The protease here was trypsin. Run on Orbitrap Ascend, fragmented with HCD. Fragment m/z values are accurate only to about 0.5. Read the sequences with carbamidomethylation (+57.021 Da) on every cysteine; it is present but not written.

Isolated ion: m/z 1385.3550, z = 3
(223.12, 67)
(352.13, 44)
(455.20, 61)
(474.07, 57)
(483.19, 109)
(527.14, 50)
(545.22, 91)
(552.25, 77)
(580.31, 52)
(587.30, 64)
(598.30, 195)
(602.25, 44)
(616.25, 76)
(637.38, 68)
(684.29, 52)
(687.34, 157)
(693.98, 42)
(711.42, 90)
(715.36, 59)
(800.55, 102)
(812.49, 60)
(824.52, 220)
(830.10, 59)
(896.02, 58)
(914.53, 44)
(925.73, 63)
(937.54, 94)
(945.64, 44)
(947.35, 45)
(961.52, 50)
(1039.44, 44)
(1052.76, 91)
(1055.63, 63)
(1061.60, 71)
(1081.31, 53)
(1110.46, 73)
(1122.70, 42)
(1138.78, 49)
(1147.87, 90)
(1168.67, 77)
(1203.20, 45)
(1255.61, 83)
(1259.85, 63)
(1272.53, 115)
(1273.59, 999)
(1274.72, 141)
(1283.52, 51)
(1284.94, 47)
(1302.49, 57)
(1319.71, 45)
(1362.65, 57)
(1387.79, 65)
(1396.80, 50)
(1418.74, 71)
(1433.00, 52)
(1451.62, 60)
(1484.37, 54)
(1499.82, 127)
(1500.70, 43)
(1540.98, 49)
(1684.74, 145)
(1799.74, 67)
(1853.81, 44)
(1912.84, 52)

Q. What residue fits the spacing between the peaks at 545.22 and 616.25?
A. That is a gap of 71.03, so it matches alanine (A) (residue mass 71.04).

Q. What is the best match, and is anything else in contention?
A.
#1 SYPGSQLDILIDQGK[Label:13C(6)15N(2)]DDQFLLDGQLLPDNFIAACTEK[Label:13C(6)15N(2)], 99%

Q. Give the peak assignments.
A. y11 at 1273.59, y5-H2O at 598.30, y6 at 687.34, y15 at 1684.74, y11 M+1 at 1274.72, y13 at 1499.82, y7 at 800.55, y4 at 545.22, y5 at 616.25, y9 at 1061.60, y11²⁺ at 637.38, y16 at 1799.74, a2 at 223.12, b15²⁺ at 812.49, b7-H2O at 715.36, y24²⁺ at 1362.65, y26²⁺ at 1484.37, y17 at 1912.84, y4-H2O at 527.14, b9 at 961.52, y27²⁺ at 1540.98, y8 at 947.35, b6-H2O at 602.25, b17 at 1853.81, y13 M+1 at 1500.70, y12²⁺ at 693.98

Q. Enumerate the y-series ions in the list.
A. y4, y5, y6, y7, y8, y9, y11, y12, y13, y15, y16, y17, y24, y26 and y27.